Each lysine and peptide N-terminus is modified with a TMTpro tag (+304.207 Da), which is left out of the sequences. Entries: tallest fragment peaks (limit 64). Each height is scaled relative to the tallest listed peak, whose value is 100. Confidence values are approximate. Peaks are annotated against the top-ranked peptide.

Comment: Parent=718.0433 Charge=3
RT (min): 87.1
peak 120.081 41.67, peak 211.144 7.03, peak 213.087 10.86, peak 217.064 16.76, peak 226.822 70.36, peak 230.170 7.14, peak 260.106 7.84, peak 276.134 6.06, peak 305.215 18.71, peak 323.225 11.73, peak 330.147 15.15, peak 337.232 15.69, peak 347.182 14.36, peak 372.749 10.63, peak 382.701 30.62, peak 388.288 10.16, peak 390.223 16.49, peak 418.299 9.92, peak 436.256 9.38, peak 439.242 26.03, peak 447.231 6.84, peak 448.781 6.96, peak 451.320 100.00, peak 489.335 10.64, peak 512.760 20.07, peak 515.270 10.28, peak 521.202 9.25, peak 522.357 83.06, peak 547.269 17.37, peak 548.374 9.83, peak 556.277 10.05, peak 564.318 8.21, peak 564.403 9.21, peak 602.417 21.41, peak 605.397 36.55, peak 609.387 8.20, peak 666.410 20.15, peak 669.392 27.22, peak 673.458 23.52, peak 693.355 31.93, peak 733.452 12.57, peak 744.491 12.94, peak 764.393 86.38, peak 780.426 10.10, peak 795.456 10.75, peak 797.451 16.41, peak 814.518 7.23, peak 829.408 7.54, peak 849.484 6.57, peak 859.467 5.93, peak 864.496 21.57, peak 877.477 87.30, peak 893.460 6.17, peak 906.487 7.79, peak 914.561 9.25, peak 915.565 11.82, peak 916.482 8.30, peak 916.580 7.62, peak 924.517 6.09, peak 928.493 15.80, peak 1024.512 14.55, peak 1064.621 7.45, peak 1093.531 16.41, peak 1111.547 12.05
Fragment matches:
m/z 451.320: y1
m/z 522.357: y2
m/z 669.392: y3
m/z 797.451: y4
m/z 928.493: y5
m/z 436.256: b1
m/z 564.318: b2
m/z 693.355: b3
m/z 764.393: b4
m/z 877.477: b5
m/z 1024.512: b6
m/z 1111.547: b7
m/z 605.397: y3-CH4SO
m/z 733.452: y4-CH4SO
m/z 780.426: y4-NH3
m/z 864.496: y5-CH4SO
m/z 859.467: b5-H2O
m/z 1093.531: b7-H2O
m/z 849.484: a5
m/z 260.106: int(MQ)
m/z 305.215: whole tag
Assignment: MQEALM[Oxidation]SLMQM[Oxidation]AK
ID confidence: almost certain
PTMs: oxidation on M6 and oxidation on M11; Elemental formula: C78[13C]14H160N18[15N]4O27S4; Calculated monoisotopic mass: 2151.1057 Da; Error: +1.1 ppm; Explained intensity: 51%; Bonds covered: 12 of 12; Observed mass: 2151.108 Da
Probably co-isolated: IALAASTFFQEGSAK, charge 3, m/z 717.08; its peaks: b2 489.335, b3 602.417, y3 609.387, y4 666.410, b4 673.458, b5 744.491, y5 795.456

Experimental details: Protease: trypsin. MS/MS acquired on Orbitrap Fusion Lumos.